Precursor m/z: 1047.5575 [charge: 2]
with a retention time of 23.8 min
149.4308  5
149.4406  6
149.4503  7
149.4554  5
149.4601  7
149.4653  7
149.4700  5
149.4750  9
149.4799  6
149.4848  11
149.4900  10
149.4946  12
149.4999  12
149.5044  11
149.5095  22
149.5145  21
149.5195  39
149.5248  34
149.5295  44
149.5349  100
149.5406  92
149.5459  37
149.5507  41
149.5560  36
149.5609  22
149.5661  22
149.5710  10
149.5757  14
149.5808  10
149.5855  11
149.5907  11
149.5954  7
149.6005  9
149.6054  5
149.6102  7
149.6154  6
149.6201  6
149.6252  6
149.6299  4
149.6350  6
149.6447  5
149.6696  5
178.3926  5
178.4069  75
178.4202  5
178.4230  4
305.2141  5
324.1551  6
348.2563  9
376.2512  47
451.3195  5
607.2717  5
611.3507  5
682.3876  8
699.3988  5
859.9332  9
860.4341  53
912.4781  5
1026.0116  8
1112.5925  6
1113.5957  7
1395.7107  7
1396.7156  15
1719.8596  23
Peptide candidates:
* (tmtpro)-APPEPADSLTEAC(cam)K(tmtpro) | 0.90
PTMs: a TMTpro tag on the N-terminus, carbamidomethylation on C13 and a TMTpro tag on K14; Molecular formula: C78[13C]14H150N18[15N]4O30S; Calculated monoisotopic mass: 2093.0960 Da; Precursor mass error: +2.1 ppm; Matched intensity: 11%; Bonds covered: 7 of 13; From protein: Huntingtin-interacting protein 1 (HIP1, O00291); Protein positions: 713-726; Species: Homo sapiens; Neutral mass: 2093.100 Da; Order not shown by the fragments: P2-E4, P5-D7, S8-L9, T10-E11
Peak labels:
m/z 305.21: intact tag
m/z 348.26: a1
m/z 376.25: b1
m/z 451.32: y1
m/z 611.35: y2
m/z 682.39: y3
m/z 699.40: b4
m/z 859.93: y13^2
m/z 912.48: y5
m/z 1112.59: y7
m/z 1113.60: y7 13C
m/z 1395.71: y10

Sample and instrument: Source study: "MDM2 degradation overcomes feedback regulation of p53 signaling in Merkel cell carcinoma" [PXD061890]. The sample comes from Homo sapiens. The study tests whether degrading MDM2 (KTX-049, KT-253) activates p53 more potently than inhibiting it (DS-3032) in Merkel cell carcinoma. In this dataset, virus-positive MCC cell lines MKL-1 and WaGa were treated in triplicate with DMSO, KTX-049 or DS-3032 for 1 or 24 h. Their proteomes were profiled by TMT multiplexing, with each run being one fraction of a cell-line plex. enzyme=trypsin. Mass spectrometer Orbitrap Fusion Lumos, fragmentation HCD.